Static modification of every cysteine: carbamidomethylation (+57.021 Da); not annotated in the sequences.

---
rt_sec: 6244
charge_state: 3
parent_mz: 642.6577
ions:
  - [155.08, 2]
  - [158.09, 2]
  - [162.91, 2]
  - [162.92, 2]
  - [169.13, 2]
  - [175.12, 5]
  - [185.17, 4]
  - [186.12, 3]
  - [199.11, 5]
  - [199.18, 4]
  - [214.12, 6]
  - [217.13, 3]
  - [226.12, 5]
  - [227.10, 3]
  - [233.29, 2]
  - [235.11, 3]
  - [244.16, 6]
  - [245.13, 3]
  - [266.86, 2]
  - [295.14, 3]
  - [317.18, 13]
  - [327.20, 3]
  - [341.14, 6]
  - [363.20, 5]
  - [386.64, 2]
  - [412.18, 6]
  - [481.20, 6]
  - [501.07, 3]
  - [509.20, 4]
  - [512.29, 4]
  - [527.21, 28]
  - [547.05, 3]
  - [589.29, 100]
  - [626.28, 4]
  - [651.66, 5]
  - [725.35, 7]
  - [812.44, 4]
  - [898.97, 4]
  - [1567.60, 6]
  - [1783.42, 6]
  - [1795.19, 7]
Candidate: TPINYARQAGHQDLADR
Confidence: low, 60%
Alternatives: none
Observed mass: 1924.951 Da
Annotation: b5 at 589.29, y1 at 175.12, b2 at 199.11, y1-NH3 at 158.09

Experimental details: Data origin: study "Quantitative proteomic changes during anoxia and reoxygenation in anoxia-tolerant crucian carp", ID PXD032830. Tissue lysis, acetone precipitation, reduction and alkylation, trypsin digestion, ZipTip C18 cleanup; nano-LC on a 50 cm PepMap C18 column with a Q Exactive, data-dependent top-10 HCD, label-free quantification. Experimental condition: organism: Carassius carassius. Protein cleavage by trypsin. Data were collected on Q Exactive.